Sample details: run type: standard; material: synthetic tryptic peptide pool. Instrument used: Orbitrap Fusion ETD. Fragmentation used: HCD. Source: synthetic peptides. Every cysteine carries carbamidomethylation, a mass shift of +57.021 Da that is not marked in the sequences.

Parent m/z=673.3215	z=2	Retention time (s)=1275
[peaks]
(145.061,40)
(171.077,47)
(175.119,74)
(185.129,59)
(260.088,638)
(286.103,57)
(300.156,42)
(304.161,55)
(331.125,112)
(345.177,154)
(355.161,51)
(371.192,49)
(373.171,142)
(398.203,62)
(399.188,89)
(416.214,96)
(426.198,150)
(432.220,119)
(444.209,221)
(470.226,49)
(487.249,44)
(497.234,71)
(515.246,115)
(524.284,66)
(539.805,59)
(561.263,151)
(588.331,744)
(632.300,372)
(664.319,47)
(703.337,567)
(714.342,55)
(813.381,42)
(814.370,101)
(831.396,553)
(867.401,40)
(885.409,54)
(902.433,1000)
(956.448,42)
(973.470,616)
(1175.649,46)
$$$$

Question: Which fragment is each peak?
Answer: y1+ (175.119) | y2+ (304.161) | y3+ (432.220) | y4+ (561.263) | y5+ (632.300) | y6+ (703.337) | y7+ (831.396) | y8+ (902.433) | y9+ (973.470) | b2+ (145.061) | b3+ (260.088) | b4+ (373.171) | b5+ (444.209) | b6+ (515.246) | b8+ (714.342) | y7-H2O+ (813.381) | y7-NH3+ (814.370) | y8-NH3+ (885.409) | y9-NH3+ (956.448) | b4-H2O+ (355.161) | b5-H2O+ (426.198) | b6-H2O+ (497.234) | a4+ (345.177) | a5+ (416.214) | a6+ (487.249) | parent-H2O++ (664.319) | int LA (185.129) | int DLA (300.156) | int DLAA (371.192)

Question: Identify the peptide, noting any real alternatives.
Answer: SGDLAAQAAEQER (near certain, 99%)

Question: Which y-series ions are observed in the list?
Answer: y1, y2, y3, y4, y5, y6, y7, y8 and y9.

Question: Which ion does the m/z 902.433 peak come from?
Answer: The m/z 902.433 peak is y8+, meaning the last 8 residues (AQAAEQER), charge 1+.

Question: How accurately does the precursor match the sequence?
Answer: Expected m/z 673.3208; deviation +1.1 ppm.

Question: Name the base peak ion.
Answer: The ion y8+ gives the peak at m/z 902.433; it corresponds to the last 8 residues (AQAAEQER), charge 1+.